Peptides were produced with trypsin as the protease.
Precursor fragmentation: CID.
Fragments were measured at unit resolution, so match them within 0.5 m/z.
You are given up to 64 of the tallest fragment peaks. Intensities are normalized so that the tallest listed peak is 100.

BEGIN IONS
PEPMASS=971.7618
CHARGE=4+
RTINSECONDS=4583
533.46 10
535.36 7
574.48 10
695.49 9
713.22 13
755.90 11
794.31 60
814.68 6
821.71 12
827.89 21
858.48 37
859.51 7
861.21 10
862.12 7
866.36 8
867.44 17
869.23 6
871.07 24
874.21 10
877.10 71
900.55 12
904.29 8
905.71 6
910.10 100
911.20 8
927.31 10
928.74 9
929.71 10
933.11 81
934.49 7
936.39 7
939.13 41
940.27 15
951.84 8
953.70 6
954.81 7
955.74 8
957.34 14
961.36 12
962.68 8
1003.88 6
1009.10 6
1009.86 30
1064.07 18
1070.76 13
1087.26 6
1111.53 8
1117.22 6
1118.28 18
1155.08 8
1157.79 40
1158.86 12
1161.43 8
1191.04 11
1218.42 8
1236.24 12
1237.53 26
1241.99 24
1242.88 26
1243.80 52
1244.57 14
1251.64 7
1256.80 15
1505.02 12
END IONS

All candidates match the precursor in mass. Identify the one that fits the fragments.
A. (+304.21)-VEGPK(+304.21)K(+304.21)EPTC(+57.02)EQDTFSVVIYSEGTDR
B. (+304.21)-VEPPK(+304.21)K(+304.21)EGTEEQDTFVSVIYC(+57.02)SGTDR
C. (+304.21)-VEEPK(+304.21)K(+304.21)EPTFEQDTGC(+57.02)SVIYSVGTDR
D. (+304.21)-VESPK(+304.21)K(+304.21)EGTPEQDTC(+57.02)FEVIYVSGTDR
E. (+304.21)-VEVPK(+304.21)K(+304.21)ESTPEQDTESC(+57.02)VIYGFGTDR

Option B, (+304.21)-VEPPK(+304.21)K(+304.21)EGTEEQDTFVSVIYC(+57.02)SGTDR. b and y ions that find a matching peak: 7 for A, 26 for B, 8 for C, 9 for D and 17 for E.

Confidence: almost certain
Peak assignments:
ion	m/z
b16+++	910.10
b15+++	877.10
b13+++	794.31
y16++	939.13
y10	1157.79
y7	858.48
b19+++	1009.86
y24+++	1118.28
y11	1256.80
y9	1070.76
y10 isotope	1158.86
y13 or b19-H2O++	1505.02
b13++	1191.04
b2	533.46
b7++	861.21
y6	695.49
y5	535.36
y7 isotope	859.51
y8-H2O	953.70
y17++	1003.88